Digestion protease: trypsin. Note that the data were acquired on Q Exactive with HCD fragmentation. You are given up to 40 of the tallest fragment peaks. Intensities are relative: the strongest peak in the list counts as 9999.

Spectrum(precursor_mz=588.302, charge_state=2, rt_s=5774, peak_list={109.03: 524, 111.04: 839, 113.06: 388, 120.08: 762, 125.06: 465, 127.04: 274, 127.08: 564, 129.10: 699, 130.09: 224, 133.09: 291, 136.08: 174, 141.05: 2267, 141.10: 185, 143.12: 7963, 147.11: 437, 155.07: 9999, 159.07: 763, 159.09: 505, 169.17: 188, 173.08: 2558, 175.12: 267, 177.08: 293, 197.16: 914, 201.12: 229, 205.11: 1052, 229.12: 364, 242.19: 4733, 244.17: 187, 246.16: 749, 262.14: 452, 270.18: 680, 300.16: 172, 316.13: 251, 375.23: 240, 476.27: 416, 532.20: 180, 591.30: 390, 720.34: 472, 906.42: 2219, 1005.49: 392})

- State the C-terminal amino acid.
  Residue: lysine (K).

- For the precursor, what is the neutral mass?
  1174.589 Da. Working: subtract the proton mass 1.00728 from the m/z, then multiply by 2.

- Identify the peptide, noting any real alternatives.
  [+57.0215]-LVWEDTLDK 90%

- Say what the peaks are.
  129.10 y1-H2O; 130.09 y1-NH3; 143.12 a1; 147.11 y1; 159.09 Imm-W; 201.12 LD-CO internal; 229.12 LD internal; 242.19 a2; 262.14 y2; 270.18 b2; 316.13 WE internal; 375.23 y3; 476.27 y4; 532.20 WEDT internal; 591.30 y5; 720.34 y6; 906.42 y7; 1005.49 y8